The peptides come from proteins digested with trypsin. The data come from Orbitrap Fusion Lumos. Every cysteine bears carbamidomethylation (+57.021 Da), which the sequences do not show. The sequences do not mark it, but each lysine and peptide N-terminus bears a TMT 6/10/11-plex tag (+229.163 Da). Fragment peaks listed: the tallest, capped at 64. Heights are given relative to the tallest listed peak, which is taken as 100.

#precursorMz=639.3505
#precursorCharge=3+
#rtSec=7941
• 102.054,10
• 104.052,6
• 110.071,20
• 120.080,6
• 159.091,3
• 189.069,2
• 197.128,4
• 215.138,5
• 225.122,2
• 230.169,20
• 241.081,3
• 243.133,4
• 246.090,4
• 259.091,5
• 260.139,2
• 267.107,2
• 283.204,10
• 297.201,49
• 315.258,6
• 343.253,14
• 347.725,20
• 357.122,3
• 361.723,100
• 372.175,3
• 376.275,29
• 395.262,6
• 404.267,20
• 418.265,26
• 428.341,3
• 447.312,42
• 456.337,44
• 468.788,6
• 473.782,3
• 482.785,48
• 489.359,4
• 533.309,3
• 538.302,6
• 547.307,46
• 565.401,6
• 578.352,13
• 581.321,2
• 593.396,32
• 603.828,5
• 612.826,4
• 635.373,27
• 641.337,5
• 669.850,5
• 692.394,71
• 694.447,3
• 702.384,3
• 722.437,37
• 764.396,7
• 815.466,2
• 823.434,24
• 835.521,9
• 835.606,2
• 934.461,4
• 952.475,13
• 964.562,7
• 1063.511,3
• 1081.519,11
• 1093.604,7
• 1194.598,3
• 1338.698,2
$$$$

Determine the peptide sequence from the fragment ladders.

The precursor appears at m/z 639.3505 with charge 3+; its neutral mass is 1915.030 Da.

Reading from the C-terminal end, the y series starts at water plus a proton (19.018):
y1 376.275: +357.257 = K(+229.16)
y2 447.312: +71.037 = A
y3 578.352: +131.040 = M
y4 635.373: +57.021 = G
y5 692.394: +57.021 = G
y6 823.434: +131.040 = M
y7 952.475: +129.041 = E
y8 1081.519: +129.044 = E
y9 1194.598: +113.079 = L/I
Delta mass, final y ion to intact peptide (MH+): 721.44 = an unresolved gap

b ladder (N-terminus first), start = proton (1.007):
b1 343.253: +342.246 = L/I with the terminal +229.16
b2 456.337: +113.084 = L/I
b3 593.396: +137.059 = H
b4 722.437: +129.041 = E
b5 835.521: +113.084 = L/I
b6 964.562: +129.041 = E
b7 1093.604: +129.042 = E
b(n) 1338.698: +245.094 = a gap that may be M + N (this step gives no order)
What is left from the last b ion to MH+ less water: 559.33 = an unresolved gap

The matching peptide is LIHEIEEMGGMAK; 1915.031 Da is its calculated mass. Note that the steps do not separate L from I.

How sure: 0.99
Labelled peaks: [(102.054, "immonium E"), (104.052, "immonium M"), (110.071, "immonium H"), (189.069, "MG internal"), (215.138, "EI-CO internal"), (225.122, "EI-H2O internal"), (230.169, "cleaved tag"), (241.081, "EE-H2O internal"), (243.133, "EI internal"), (246.090, "MGG internal"), (259.091, "EE internal"), (267.107, "HE internal"), (297.201, "b3(2+)"), (315.258, "a1"), (343.253, "b1"), (361.723, "b4(2+)"), (372.175, "EIE internal"), (376.275, "y1"), (418.265, "b5(2+)"), (428.341, "a2"), (447.312, "y2"), (456.337, "b2"), (473.782, "b6-H2O(2+)"), (482.785, "b6(2+)"), (538.302, "b7-H2O(2+)"), (547.307, "b7(2+)"), (565.401, "a3"), (578.352, "y3"), (593.396, "b3"), (603.828, "b8-H2O(2+)"), (612.826, "b8(2+)"), (635.373, "y4"), (641.337, "b9(2+)"), (669.850, "b10(2+)"), (692.394, "y5"), (694.447, "a4"), (722.437, "b4"), (823.434, "y6"), (835.521, "b5"), (934.461, "y7-H2O"), (952.475, "y7"), (964.562, "b6"), (1063.511, "y8-H2O"), (1081.519, "y8"), (1093.604, "b7"), (1194.598, "y9"), (1338.698, "b10")]